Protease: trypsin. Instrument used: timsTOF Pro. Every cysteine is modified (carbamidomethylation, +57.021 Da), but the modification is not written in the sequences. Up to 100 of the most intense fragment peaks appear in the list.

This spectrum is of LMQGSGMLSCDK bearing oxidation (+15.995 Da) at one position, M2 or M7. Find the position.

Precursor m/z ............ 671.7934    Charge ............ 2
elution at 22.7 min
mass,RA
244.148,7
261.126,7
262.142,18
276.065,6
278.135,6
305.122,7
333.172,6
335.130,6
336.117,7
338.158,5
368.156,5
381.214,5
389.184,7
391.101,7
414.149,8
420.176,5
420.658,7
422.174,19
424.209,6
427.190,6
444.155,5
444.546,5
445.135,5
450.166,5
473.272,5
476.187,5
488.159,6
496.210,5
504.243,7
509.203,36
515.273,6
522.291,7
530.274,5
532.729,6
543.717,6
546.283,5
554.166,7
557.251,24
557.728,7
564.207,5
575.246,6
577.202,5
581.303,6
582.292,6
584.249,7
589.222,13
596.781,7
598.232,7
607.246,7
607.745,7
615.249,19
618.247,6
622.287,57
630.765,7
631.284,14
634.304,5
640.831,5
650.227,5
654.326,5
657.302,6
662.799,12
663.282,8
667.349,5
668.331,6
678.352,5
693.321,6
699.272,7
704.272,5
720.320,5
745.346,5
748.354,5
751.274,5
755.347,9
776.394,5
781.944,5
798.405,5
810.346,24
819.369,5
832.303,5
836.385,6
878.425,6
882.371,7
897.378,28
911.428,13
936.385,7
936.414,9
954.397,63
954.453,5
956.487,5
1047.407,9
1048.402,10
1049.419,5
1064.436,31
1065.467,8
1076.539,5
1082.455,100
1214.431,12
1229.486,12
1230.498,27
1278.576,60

Ion(s) y8 at 897.378, y9 at 954.397 and y10 at 1082.455: match for M2, no match for M7. Localized to M2: LM(ox)QGSGMLSCDK.

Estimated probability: 99%
Peak annotations: b2 = 261.126; y2 = 262.142; int(CD) = 276.065; y6-H2O++ = 368.156; b3 = 389.184; y3 = 422.174; y4 = 509.203; y10-H2O++ = 532.729; y11++ = 615.249; y5 = 622.287; b7-CH4SO = 657.302; p-NH3++ = 663.282; b7-NH3 = 704.272; y7 = 810.346; y8 = 897.378; y9-H2O = 936.385; y9 = 954.397; y10 = 1082.455; y11 = 1229.486